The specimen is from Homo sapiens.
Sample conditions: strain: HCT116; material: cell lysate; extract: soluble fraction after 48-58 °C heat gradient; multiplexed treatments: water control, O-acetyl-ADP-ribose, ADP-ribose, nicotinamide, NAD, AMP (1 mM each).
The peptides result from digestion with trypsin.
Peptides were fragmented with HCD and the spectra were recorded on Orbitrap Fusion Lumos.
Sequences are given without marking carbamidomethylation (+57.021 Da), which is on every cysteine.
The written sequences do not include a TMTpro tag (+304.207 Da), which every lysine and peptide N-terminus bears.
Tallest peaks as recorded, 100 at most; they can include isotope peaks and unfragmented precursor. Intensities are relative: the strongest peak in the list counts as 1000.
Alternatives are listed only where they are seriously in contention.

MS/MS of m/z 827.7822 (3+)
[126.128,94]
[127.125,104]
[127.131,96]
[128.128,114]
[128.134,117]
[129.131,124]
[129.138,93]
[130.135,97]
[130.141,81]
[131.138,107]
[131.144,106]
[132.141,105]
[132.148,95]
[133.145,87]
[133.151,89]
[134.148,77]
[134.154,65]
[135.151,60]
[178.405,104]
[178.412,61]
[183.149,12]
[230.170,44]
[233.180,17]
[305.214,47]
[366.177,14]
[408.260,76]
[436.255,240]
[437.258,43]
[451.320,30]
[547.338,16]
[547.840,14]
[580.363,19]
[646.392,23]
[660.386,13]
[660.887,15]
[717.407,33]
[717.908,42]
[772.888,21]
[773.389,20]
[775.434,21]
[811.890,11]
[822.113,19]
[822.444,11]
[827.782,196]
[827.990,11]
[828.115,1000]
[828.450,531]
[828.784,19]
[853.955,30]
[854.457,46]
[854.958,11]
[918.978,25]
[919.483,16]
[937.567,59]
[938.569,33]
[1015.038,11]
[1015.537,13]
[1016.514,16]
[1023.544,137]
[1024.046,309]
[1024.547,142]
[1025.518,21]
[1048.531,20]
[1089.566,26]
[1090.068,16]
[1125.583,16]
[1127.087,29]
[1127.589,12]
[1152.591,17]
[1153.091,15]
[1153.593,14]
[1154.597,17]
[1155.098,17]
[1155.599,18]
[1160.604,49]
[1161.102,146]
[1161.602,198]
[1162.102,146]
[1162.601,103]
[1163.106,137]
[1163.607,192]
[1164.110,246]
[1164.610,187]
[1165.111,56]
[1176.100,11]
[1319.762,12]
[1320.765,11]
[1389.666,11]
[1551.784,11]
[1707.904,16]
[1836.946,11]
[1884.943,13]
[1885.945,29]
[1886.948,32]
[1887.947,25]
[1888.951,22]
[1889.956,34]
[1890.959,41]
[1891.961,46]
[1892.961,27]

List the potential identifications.
MPIEGSENPERPFLEK
Chance of being right: 99%
Not ruled out: none close

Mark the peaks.
mz,ion
451.320,y1
580.363,y2
937.567,y5
547.338,y6(2+)
1319.762,y8
660.386,y8(2+)
717.407,y9(2+)
853.955,y12(2+)
1023.544,y15(2+)
436.255,b1
646.392,b3
775.434,b4
1048.531,b7
772.888,b11(2+)
1015.038,y15-17(2+)
1884.943,b14-17
408.260,a1
822.113,parent-17(3+)
827.782,parent(3+)
305.214,tag ion
126.128,tag reporter
127.125,tag reporter
127.131,tag reporter
128.128,tag reporter
128.134,tag reporter
129.131,tag reporter
129.138,tag reporter
130.135,tag reporter
130.141,tag reporter
131.138,tag reporter
131.144,tag reporter
132.141,tag reporter
132.148,tag reporter
133.145,tag reporter
133.151,tag reporter
134.148,tag reporter
134.154,tag reporter
135.151,tag reporter
437.258,b1 isotope
547.840,y6(2+) isotope
660.887,y8(2+) isotope
717.908,y9(2+) isotope
773.389,b11(2+) isotope
822.444,parent-17(3+) isotope
854.457,y12(2+) isotope
854.958,y12(2+) 2nd isotope
938.569,y5 isotope
1015.537,y15-17(2+) isotope
1024.046,y15(2+) isotope
1024.547,y15(2+) 2nd isotope
1320.765,y8 isotope
1885.945,b14-17 isotope
1886.948,b14-17 2nd isotope
1887.947,b14-17 3rd isotope

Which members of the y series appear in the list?
y1, y2, y5, y6, y8, y9, y12 and y15.

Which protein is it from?
Cyclin-T1 (CCNT1, O60563), residues 439 to 454.

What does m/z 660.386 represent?
The peak at m/z 660.386 is the ion y8(2+), which here means the last 8 residues (PERPFLEK), charge 2+.